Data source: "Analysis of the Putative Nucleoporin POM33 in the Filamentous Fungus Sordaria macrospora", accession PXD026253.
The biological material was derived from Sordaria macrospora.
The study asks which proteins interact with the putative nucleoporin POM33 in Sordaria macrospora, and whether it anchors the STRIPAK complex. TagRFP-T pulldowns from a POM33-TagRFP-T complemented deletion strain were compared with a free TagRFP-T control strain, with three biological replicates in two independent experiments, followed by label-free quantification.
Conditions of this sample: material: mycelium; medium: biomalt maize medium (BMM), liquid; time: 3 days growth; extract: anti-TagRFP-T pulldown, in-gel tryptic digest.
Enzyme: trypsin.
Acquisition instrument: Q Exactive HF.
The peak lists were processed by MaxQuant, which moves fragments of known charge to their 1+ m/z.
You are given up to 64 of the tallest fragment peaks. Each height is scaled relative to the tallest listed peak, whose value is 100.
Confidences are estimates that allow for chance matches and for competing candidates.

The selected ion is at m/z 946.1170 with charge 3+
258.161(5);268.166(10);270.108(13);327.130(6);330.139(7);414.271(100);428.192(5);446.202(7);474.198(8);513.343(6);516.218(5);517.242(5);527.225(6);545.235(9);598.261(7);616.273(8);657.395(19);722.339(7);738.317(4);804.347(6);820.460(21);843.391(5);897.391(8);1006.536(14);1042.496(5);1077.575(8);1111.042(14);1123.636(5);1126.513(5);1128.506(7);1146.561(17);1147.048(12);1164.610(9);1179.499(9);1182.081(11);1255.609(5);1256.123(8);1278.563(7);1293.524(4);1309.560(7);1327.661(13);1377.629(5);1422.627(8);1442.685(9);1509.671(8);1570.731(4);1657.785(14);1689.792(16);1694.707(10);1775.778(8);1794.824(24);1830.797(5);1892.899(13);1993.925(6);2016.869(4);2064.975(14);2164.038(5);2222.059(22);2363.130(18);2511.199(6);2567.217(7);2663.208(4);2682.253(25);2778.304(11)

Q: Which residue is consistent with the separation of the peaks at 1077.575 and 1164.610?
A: Gap: 87.035 | Match: serine (S) | Residue mass: 87.032

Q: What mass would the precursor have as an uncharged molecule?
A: 2835.329 Da, i.e. (m/z − 1.00728) × 3.

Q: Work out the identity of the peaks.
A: 414.27 = y(4), 513.34 = y(5), 657.40 = y(7), 820.46 = y(8), 1006.54 = y(9), 1077.58 = y(10), 1164.61 = y(11), 1327.66 = y(12), 1442.69 = y(13), 1570.73 = y(14), 1657.79 = y(15), 1794.82 = y(16), 1993.93 = y(18), 2064.98 = y(19), 2164.04 = y(20), 1111.04 = y(21)^2, 1146.56 = y(22)^2, 2363.13 = y(23), 1182.08 = y(23)^2, 1255.61 = y(24)^2, 2567.22 = y(25), 2682.25 = y(26), 270.11 = b(3), 327.13 = b(4), 474.20 = b(5), 545.24 = b(6), 616.27 = b(7), 843.39 = b(10), 1042.50 = b(12), 1509.67 = b(16), 1830.80 = b(19), 2016.87 = b(20), 527.23 = b(6)-H2O, 598.26 = b(7)-H2O, 1377.63 = b(15)-NH3, 446.20 = a(5), 517.24 = a(6), 268.17 = PGL internal

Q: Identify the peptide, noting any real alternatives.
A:
1. GPN(+0.98)GFAAGVAAQHSQDYSAWYGSVPGLK: 0.95

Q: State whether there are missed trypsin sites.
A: Missed cleavages: none.

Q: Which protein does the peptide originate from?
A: Pyruvate dehydrogenase E1 component subunit beta (SMACR_01215, A0A8S8ZN94), residues 165 to 192.